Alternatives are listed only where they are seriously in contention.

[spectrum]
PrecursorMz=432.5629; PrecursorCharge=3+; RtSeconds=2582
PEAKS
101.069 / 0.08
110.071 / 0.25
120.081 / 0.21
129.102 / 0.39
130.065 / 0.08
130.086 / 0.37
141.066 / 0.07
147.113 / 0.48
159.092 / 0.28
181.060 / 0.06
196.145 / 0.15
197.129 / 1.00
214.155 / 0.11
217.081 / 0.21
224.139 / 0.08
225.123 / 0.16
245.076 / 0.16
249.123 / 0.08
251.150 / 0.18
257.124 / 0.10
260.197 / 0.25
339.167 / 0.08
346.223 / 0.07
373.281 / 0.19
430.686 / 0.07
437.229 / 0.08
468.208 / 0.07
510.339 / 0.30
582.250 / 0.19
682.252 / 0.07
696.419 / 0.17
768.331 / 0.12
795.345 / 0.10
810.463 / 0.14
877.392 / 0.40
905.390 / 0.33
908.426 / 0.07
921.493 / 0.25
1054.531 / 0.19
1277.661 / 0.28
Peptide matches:
1) QLDENWHLLK	99%
Precursor mass error: -0.1 ppm; Intensity explained: 65%; Bonds covered: 7 of 9; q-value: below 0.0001
Fragment annotation:
ion	m/z
a_1	101.069
imm. H	110.071
y_1-H2O	129.102
y_1-NH3	130.086
y_1	147.113
imm. W	159.092
a_2	214.155
internal DE-CO	217.081
b_2-H2O	224.139
b_2-NH3	225.123
internal DE	245.076
internal HL	251.150
y_2	260.197
b_3-H2O	339.167
y_3	373.281
internal WHL	437.229
b_4-H2O	468.208
y_4	510.339
b_5-H2O	582.250
y_5	696.419
b_6-H2O	768.331
y_6	810.463
b_7-H2O	905.390
y_7-H2O	921.493
y_8	1054.531

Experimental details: The origin of the sample is Sordaria macrospora. Conditions of this sample: strain: R19027 (wild type); genotype: wild type; genome: PRJNA391581; material: mycelium; time: 7 days; medium: BMM liquid medium; method: trypsin digestion, pH 8. The digest was prepared with trypsin.